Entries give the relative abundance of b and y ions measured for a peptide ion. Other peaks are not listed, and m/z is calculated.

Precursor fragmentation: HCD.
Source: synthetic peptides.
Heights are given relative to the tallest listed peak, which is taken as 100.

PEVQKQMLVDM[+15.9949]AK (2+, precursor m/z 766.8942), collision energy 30
• {147.113, 19} = y1
• {218.150, 18} = y2
• {227.103, 100} = b2
• {326.171, 42} = b3
• {365.185, 23} = y3
• {454.230, 17} = b4
• {480.212, 27} = y4
• {579.281, 22} = y5
• {582.325, 17} = b5
• {692.365, 23} = y6
• {710.383, 18} = b6
• {823.405, 25} = y7
• {951.464, 13} = y8
• {1079.559, 10} = y9

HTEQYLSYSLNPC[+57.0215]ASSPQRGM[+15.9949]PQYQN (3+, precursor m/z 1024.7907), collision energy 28
• {133.061, 3} = y1
• {239.114, 30} = b2
• {261.119, 35} = y2
• {368.156, 10} = b3
• {424.183, 37} = y3
• {496.215, 23} = b4
• {555.249, 10} = b9++
• {617.785, 17} = y10++
• {649.294, 100} = y5
• {659.278, 32} = b5
• {661.301, 8} = y11++
• {772.362, 62} = b6
• {859.394, 33} = b7
• {868.878, 17} = y15++
• {1009.452, 7} = y8
• {1022.458, 25} = b8
• {1025.957, 93} = y18++
• {1109.490, 25} = b9
• {1110.511, 30} = b19++
• {1212.539, 28} = b21++
• {1222.574, 19} = b10
• {1234.563, 30} = y10
• {1321.595, 14} = y11
• {1336.617, 60} = b11
• {1408.627, 15} = y12
• {1479.665, 6} = y13

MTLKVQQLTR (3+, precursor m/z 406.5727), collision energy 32
• {175.119, 34} = y1
• {233.095, 6} = b2
• {276.167, 13} = y2
• {389.251, 15} = y3
• {436.769, 52} = y7++
• {493.311, 16} = y8++
• {517.309, 24} = y4
• {543.835, 13} = y9++
• {645.368, 66} = y5
• {744.436, 100} = y6
• {872.531, 39} = y7

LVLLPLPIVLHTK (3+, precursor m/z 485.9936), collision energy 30
• {147.113, 4} = y1
• {213.160, 54} = b2
• {248.160, 5} = y2
• {326.244, 29} = b3
• {385.219, 10} = y3
• {404.258, 81} = y7++
• {439.328, 12} = b4
• {460.800, 4} = y8++
• {498.303, 9} = y4
• {509.326, 39} = y9++
• {536.381, 13} = b5
• {565.868, 10} = y10++
• {597.372, 26} = y5
• {649.465, 7} = b6
• {710.456, 13} = y6
• {807.509, 100} = y7
• {920.593, 3} = y8
• {1017.646, 33} = y9

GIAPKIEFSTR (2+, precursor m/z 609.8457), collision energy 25
• {171.113, 16} = b2
• {175.119, 3} = y1
• {242.150, 9} = b3
• {276.167, 1} = y2
• {339.203, 1} = b4
• {363.199, 1} = y3
• {440.748, 4} = y7++
• {489.274, 100} = y8++
• {510.267, 5} = y4
• {524.793, 48} = y9++
• {580.382, 4} = b6
• {581.335, 2} = y10++
• {639.310, 10} = y5
• {709.424, 2} = b7
• {752.394, 15} = y6
• {880.489, 5} = y7
• {943.525, 8} = b9
• {977.541, 24} = y8
• {1048.579, 4} = y9

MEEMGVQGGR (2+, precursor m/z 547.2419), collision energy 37
• {175.119, 17} = y1
• {232.140, 5} = y2
• {261.090, 68} = b2
• {289.162, 26} = y3
• {390.133, 30} = b3
• {417.220, 35} = y4
• {516.289, 13} = y5
• {573.310, 89} = y6
• {704.351, 72} = y7
• {833.393, 100} = y8
• {962.436, 31} = y9

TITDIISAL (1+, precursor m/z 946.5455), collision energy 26
• {203.139, 2} = y2
• {215.139, 11} = b2
• {290.171, 3} = y3
• {316.187, 4} = b3
• {403.255, 7} = y4
• {431.214, 69} = b4
• {544.298, 100} = b5
• {657.382, 36} = b6
• {732.414, 3} = y7
• {744.414, 18} = b7
• {815.451, 15} = b8

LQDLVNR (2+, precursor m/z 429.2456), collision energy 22
• {175.119, 2} = y1
• {242.150, 48} = b2
• {251.161, 1} = y4++
• {289.162, 8} = y2
• {308.674, 1} = y5++
• {357.177, 12} = b3
• {372.704, 14} = y6++
• {388.230, 13} = y3
• {470.261, 2} = b4
• {501.314, 14} = y4
• {569.329, 1} = b5
• {616.341, 100} = y5
• {683.372, 1} = b6
• {744.400, 11} = y6